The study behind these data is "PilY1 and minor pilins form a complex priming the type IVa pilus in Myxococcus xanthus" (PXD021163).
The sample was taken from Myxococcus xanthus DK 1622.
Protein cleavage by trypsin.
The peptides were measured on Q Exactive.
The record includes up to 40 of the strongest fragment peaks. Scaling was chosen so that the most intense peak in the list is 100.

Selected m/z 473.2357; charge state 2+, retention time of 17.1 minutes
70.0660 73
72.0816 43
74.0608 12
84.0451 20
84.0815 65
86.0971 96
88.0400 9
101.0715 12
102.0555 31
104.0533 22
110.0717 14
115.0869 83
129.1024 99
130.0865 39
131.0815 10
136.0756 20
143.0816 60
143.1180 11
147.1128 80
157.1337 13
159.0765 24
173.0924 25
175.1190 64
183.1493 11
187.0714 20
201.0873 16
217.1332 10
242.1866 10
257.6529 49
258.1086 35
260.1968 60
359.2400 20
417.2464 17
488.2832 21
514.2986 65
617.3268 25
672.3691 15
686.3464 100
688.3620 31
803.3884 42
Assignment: AADAEEALR [confident]
Modified residues: none
Chemical formula: C38H64N12O16
Monoisotopic mass: 944.4563 Da
Precursor error: +0.6 ppm
Bonds covered: 6 of 8
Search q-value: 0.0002
From protein: Conserved domain protein (MXAN_5036, Q1D2D2)
Residues: 256-264
Species: Myxococcus xanthus
Observed mass: 944.457 Da
Matched peaks:
175.12 → y1
359.24 → y3
488.28 → y4
617.33 → y5
688.36 → y6
803.39 → y7
143.08 → b2
258.11 → b3
115.09 → a2
84.05 → imm E-H2O
86.10 → imm L/I
88.04 → imm D
102.06 → imm E